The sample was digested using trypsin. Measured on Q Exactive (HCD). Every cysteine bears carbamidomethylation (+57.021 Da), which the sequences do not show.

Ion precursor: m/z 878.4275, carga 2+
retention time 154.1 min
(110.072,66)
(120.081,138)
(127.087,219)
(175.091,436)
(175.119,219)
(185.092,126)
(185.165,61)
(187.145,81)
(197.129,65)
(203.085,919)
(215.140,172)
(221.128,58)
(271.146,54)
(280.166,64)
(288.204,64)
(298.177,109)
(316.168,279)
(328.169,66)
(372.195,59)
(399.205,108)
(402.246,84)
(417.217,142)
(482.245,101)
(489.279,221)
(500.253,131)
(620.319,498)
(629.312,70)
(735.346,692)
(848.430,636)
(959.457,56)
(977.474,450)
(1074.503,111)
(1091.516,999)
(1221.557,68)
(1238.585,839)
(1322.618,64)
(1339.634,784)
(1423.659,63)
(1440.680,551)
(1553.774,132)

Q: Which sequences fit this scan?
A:
1. AMLTTFNEIDMSNIR	very high

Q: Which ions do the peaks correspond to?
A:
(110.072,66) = ?
(120.081,138) = Imm-F
(127.087,219) = ?
(175.091,436) = a2
(175.119,219) = y1
(185.092,126) = ?
(185.165,61) = ?
(187.145,81) = internal LT-CO
(197.129,65) = internal LT-H2O
(203.085,919) = b2
(215.140,172) = internal LT
(221.128,58) = ?
(271.146,54) = ?
(280.166,64) = ?
(288.204,64) = y2
(298.177,109) = ?
(316.168,279) = b3
(328.169,66) = ?
(372.195,59) = ?
(399.205,108) = b4-H2O
(402.246,84) = y3
(417.217,142) = b4
(482.245,101) = ?
(489.279,221) = y4
(500.253,131) = b5-H2O
(620.319,498) = y5
(629.312,70) = ?
(735.346,692) = y6
(848.430,636) = y7
(959.457,56) = y8-H2O
(977.474,450) = y8
(1074.503,111) = ?
(1091.516,999) = y9
(1221.557,68) = y10-NH3
(1238.585,839) = y10
(1322.618,64) = ?
(1339.634,784) = y11
(1423.659,63) = y12-NH3
(1440.680,551) = y12
(1553.774,132) = y13

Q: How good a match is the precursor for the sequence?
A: Calculated m/z 878.4238 implies an error of +4.2 ppm.

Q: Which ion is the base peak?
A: The ion at m/z 1091.516 is y9, corresponding to the last 9 residues (NEIDMSNIR), charge 1+.